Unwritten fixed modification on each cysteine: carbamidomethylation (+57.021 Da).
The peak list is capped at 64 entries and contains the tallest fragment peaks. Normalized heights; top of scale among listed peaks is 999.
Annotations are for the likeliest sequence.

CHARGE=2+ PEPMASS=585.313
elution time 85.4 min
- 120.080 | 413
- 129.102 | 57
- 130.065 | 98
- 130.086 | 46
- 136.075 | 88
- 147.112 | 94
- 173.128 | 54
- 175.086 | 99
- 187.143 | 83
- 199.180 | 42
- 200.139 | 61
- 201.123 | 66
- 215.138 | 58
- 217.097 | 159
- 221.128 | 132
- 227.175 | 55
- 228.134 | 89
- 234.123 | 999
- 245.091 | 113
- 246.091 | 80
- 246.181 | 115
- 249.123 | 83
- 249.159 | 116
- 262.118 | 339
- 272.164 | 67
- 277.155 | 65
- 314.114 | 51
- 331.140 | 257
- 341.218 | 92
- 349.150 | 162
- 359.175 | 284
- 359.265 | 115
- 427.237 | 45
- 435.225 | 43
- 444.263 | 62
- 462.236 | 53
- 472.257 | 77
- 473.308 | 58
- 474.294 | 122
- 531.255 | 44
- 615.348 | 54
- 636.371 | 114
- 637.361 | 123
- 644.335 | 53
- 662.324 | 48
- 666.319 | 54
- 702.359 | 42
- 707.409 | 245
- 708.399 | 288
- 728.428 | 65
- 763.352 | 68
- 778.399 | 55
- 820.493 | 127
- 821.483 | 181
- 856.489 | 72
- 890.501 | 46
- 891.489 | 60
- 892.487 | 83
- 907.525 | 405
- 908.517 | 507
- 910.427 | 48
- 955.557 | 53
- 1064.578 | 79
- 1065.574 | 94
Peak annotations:
- 147.112: y1 +K
- 246.181: y2 +V
- 359.265: y3 +I
- 474.294: y4 +N[+0.9840]
- 637.361: y5 +Y
- 708.399: y6 +A
- 821.483: y7 +I
- 908.517: y8 +S
- 262.118: b2 +NF
- 349.150: b3 +S
- 462.236: b4 +I
- 129.102: y1-H2O
- 130.086: y1-NH3
- 890.501: y8-H2O
- 891.489: y8-NH3
- 245.091: b2-NH3
- 331.140: b3-H2O
- 234.123: a2
- 173.128: int(SI-CO)
- 201.123: int(SI)
- 272.164: int(SIA)
- 435.225: int(SIAY)
- 120.080: imm(F)
- 136.075: imm(Y)
Putative peptide: NFSIAYN[+0.9840]IVK
Confidence: confident
Mods: deamidation on N7; Molecular formula: C55H84N12O16; Backbone bonds with an ion: 8 of 9; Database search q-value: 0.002; Protein match: Retinoid isomerohydrolase (RPE65, Q16518); Organism: Homo sapiens; Precursor neutral mass: 1168.611 Da

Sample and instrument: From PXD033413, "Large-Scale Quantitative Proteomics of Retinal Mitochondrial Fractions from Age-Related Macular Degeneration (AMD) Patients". Species: Homo sapiens. Sample conditions: material: retinal pigment epithelium, organelle-enriched fraction; clinical group: early AMD (Minnesota Grading System stage 2). Peptides were produced with trypsin as the protease. Instrument: Orbitrap Fusion Lumos.